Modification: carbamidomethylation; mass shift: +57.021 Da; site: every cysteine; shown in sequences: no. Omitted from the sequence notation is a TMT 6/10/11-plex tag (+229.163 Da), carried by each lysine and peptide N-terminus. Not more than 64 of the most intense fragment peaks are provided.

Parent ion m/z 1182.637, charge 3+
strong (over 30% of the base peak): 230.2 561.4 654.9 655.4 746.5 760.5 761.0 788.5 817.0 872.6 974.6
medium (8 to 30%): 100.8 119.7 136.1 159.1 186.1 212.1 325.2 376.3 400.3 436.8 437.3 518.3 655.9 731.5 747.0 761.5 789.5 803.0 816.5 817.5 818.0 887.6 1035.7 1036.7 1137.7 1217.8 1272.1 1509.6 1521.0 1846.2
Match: AVKDYICPNIWLEYGQYSVGGIGQK
Est. probability: 99%
Molecular formula: C155[13C]12H256N35[15N]3O44S | Bonds covered: 13 of 24 | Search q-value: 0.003 | Protein match: Spliceosome associated factor 3, U4/U6 recycling protein (Sart3, Q9JLI8) | Position in protein: 177-201 | Stretches of unproven order: A1-V2, K3-D4, I6-C7, P8-N9, W11-Q16, G21-I22, G23-Q24
What each peak is: 136.1 is immonium Y, 159.1 is immonium W, 376.3 is y1, 400.3 is b2, 436.8 is b4 2+, 518.3 is b5 2+, 561.4 is y3, 654.9 is b7 2+, 731.5 is y5, 760.5 is b9 2+, 788.5 is y6, 789.5 is y6 iso1, 817.0 is b10 2+, 872.6 is b4, 887.6 is y7, 974.6 is y8, 1035.7 is b5, 1137.7 is y9

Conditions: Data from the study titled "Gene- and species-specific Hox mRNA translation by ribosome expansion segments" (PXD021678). Species sampled: Mus musculus. Recorded for this sample: strain: FVB; material: embryo lysate; time: embryonic day 11.5; extract: 4xS1m aptamer RNA pulldown, RNase A eluate. Cleaved with trypsin. Spectra were acquired by HCD fragmentation; the instrument was LTQ Orbitrap Elite. Fragments were measured at unit resolution, so match them within 0.5 m/z.